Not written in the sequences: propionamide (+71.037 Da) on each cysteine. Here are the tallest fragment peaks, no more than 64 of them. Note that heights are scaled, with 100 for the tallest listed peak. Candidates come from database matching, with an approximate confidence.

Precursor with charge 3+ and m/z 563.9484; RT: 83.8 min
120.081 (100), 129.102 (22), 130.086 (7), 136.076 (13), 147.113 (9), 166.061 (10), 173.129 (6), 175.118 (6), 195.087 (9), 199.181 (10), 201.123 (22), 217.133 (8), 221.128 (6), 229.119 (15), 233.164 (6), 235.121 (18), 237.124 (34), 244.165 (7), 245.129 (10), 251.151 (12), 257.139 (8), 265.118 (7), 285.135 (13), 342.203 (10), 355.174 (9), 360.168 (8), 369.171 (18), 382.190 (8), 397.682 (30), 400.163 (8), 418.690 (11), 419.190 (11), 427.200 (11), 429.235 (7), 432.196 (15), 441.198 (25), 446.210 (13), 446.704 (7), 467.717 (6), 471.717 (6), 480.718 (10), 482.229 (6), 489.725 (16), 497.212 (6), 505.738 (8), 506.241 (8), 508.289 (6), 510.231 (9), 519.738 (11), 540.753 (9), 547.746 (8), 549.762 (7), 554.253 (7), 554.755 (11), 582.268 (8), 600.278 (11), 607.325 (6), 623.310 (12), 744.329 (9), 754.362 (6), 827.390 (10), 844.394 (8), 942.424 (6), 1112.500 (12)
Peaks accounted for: F immonium 120.081; y2-H2O 201.123; b2 251.151; b6 623.310; b11-H2O 1112.500; b8 827.390; internal IID 342.203; y4-H2O 429.235; b9 942.424; b5 508.289; b9++ 471.717
Top candidate: LHSGIDFGDTSIIDLS
Match probability: 0.90
Mods: none | Theoretical neutral mass: 1688.8257 Da | Precursor mass error: -1.4 ppm | Explained intensity: 26% | Bonds covered: 5 of 15 | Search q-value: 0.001 | Precursor neutral mass: 1688.823 Da

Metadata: The sample analysed here came from Bos taurus. The sample: strain: German Holstein; material: kidney cortex and medulla; medium: total mixed ration, 15% crude protein. The proteins underwent trypsin digestion. The data come from Q Exactive HF.